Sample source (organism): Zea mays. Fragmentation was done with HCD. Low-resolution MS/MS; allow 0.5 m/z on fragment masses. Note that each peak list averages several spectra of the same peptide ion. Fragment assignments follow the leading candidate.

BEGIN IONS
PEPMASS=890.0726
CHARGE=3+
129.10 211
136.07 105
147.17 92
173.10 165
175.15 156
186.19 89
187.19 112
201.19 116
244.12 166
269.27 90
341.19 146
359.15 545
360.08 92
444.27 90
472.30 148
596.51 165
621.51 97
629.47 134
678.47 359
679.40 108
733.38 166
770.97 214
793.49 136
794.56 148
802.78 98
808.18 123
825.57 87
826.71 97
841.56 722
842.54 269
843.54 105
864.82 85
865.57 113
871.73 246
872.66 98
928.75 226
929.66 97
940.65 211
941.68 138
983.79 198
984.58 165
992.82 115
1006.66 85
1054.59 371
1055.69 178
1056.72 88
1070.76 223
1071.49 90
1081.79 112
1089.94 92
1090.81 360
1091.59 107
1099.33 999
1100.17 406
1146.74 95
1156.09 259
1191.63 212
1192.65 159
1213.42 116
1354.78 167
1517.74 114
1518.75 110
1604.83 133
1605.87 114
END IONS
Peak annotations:
175.15  y(1)
621.51  y(5)
678.47  y(6)
841.56  y(7)
940.65  y(8)
1054.59  y(9)
1191.63  y(10)
596.51  y(10)++
1354.78  y(11)
1517.74  y(12)
1604.83  y(13)
871.73  y(14)++
928.75  y(15)++
992.82  y(16)++
1070.76  y(18)++
1099.33  y(19)++
733.38  y(19)+++
770.97  y(20)+++
1213.42  y(21)++
173.10  b(2)
244.12  b(3)
359.15  b(4)
472.30  b(5)
808.18  b(15)++
864.82  b(16)++
341.19  b(4)-H2O
444.27  a(5)
1146.74  b(21)++ or y(20)-H2O++
136.07  imm Y
360.08  b(4) isotope
679.40  y(6) isotope
842.54  y(7) isotope
941.68  y(8) isotope
1055.69  y(9) isotope
1192.65  y(10) isotope
1518.75  y(12) isotope
1605.87  y(13) isotope
ID: GDADIGGVQNHSYYHNVYGMLMAR (almost certain)
Mods: none
Formula: C115H170N34O36S2
Matched intensity: 67%
Bond coverage: 18 of 23